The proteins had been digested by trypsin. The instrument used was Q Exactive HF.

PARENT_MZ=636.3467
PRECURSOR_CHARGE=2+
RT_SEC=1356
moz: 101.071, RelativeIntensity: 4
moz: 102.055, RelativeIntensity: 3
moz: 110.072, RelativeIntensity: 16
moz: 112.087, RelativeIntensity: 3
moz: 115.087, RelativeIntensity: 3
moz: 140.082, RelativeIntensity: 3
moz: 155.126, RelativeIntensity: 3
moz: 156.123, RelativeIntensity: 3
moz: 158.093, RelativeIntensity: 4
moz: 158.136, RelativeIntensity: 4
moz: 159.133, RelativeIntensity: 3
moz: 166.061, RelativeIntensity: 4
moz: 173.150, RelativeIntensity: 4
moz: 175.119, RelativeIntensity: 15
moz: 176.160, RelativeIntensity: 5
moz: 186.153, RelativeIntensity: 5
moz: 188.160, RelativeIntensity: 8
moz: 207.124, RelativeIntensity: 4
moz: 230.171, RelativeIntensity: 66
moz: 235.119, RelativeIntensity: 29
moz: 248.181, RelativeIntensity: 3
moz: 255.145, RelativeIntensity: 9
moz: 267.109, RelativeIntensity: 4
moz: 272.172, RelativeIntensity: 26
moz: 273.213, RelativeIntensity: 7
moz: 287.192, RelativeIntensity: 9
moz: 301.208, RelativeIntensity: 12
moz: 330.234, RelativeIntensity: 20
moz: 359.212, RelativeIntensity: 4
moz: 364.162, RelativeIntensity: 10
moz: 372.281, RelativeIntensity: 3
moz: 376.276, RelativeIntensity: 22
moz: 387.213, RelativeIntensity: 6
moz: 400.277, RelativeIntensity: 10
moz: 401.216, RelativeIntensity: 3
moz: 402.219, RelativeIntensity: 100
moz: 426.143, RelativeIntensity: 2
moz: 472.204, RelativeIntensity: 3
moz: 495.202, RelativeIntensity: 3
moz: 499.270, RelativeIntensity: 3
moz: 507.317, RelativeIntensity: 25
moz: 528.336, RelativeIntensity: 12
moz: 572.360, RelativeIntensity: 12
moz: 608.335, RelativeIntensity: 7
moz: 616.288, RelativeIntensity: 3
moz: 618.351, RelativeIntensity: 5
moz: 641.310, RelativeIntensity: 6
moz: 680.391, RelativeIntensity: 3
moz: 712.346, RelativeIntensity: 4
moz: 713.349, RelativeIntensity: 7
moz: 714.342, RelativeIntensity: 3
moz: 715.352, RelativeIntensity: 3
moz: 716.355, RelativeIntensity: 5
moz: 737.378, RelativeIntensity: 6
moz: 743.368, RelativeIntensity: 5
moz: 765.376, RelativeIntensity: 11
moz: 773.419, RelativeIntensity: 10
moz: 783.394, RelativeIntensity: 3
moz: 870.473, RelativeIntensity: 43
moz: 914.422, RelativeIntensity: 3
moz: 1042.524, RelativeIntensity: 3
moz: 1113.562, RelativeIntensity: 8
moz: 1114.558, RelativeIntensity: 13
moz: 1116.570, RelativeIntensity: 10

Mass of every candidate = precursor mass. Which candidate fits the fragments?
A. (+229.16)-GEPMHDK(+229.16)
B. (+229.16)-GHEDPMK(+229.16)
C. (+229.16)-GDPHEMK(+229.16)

It is C, (+229.16)-GDPHEMK(+229.16). The b and y ions that match come to 2 for A, 4 for B and 9 for C.

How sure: 95%
Peak assignments:
102.055 → immonium E
110.072 → immonium H
230.171 → intact tag
287.192 → b1
364.162 → internal-PHE
376.276 → y1
387.213 → y4(2+)
402.219 → b2
495.202 → internal-PHEM
499.270 → b3
507.317 → y2
618.351 → y3-H2O
737.378 → a5
765.376 → b5
773.419 → y4
870.473 → y5